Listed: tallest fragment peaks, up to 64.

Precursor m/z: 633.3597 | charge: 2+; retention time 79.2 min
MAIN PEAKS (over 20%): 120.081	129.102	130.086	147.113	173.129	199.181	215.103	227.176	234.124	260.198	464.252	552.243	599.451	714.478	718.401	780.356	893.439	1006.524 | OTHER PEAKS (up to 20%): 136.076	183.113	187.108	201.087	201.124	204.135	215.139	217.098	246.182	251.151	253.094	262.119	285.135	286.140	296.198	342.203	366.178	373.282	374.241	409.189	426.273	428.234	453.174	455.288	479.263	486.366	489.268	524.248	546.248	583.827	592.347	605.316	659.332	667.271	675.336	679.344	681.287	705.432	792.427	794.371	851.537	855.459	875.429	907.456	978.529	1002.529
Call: VDAEHN(+0.98)LLLIK
Probability: 99%
Calculated monoisotopic mass: 1264.7027 Da
Explained intensity: 61%
Backbone bonds with an ion: 10 of 10
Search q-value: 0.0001
Source protein: Large ribosomal subunit protein uL3 (rplC, Q8RIF5)
Protein's organism: Fusobacterium nucleatum
Observed mass: 1264.705 Da
Peaks accounted for: y1 = 147.113 | y1-H2O = 129.102 | y1-NH3 = 130.086 | b8 = 893.439 | y2 = 260.198 | b7 = 780.356 | b2 = 215.103 | internal LL-CO = 199.181 | b9 = 1006.524 | y6 = 714.478 | b5 = 552.243 | y5 = 599.451 | internal LL = 227.176 | b6 = 667.271 | b3 = 286.140 | y7 = 851.537 | a5 = 524.248 | y7 2+ = 426.273 | a2 = 187.108 | internal N(+0.98)LL = 342.203 | y10 2+ = 583.827 | internal DAEH = 453.174 | y3 = 373.282 | internal HN(+0.98)LL = 479.263 | internal HN(+0.98) = 253.094 | y4 = 486.366 | internal AE = 201.087 | internal N(+0.98)LLL = 455.288 | internal HN(+0.98)L = 366.178 | a9 = 978.529 | b8-H2O = 875.429

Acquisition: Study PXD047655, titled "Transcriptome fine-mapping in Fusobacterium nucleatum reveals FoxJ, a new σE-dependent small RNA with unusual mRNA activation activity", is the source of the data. Taxon: Fusobacterium nucleatum subsp. nucleatum ATCC 23726. Sample details: strain: ATCC 23726; material: cells; genome: NZ_CP028109.1. The peptides result from digestion with trypsin. Measured on Orbitrap Fusion (HCD).